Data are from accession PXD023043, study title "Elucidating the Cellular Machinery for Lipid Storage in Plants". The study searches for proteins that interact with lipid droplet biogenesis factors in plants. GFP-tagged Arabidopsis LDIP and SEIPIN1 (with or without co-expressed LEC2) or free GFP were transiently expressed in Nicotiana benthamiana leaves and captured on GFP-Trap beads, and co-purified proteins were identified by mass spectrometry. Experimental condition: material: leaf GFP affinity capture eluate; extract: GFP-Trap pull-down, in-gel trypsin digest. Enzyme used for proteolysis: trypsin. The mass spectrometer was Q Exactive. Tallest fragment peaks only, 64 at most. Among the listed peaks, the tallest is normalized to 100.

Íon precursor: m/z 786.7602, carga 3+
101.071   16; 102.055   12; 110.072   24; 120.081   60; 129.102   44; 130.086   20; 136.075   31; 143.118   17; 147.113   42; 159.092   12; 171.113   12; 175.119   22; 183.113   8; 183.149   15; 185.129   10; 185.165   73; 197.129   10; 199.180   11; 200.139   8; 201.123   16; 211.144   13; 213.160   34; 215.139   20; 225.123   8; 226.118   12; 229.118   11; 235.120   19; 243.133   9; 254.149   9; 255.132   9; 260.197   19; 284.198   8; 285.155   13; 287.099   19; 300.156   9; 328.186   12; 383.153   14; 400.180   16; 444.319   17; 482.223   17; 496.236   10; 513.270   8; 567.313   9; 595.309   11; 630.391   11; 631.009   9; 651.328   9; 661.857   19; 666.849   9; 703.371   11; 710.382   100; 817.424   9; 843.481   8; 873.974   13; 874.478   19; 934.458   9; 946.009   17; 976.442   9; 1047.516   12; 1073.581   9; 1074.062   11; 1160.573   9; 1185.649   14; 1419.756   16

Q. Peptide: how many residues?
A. Its length is 22 residues.

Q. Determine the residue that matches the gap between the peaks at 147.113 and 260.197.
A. The interval measures 113.084 and matches leucine or isoleucine (L/I), residue mass 113.084.

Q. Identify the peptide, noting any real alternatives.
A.
1. VLDNGLLVDPHDQQAIADALLK, probability 99%

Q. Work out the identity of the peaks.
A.
- 101.071: imm(Q)
- 110.072: imm(H)
- 129.102: y1-H2O
- 130.086: y1-NH3
- 143.118: int. GL-CO
- 147.113: y1
- 171.113: int. GL
- 185.129: int. AI
- 185.165: a2
- 201.123: int. LD-CO
- 213.160: b2
- 229.118: int. LD
- 235.120: int. PH
- 260.197: y2
- 284.198: int. GLL
- 285.155: int. NGL
- 287.099: int. DNG
- 300.156: int. IAD
- 328.186: b3
- 400.180: int. LDNG
- 444.319: y4
- 482.223: b5-NH3
- 595.309: b6-NH3
- 661.857: y12++
- 710.382: y13++
- 817.424: y15++
- 873.974: y16++
- 874.478: y16++ 13C
- 1185.649: y11
- 1419.756: y13

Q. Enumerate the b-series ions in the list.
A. b2 and b3.

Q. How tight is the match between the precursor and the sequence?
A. The calculated m/z comes out at 786.7603, for an error of -0.1 ppm.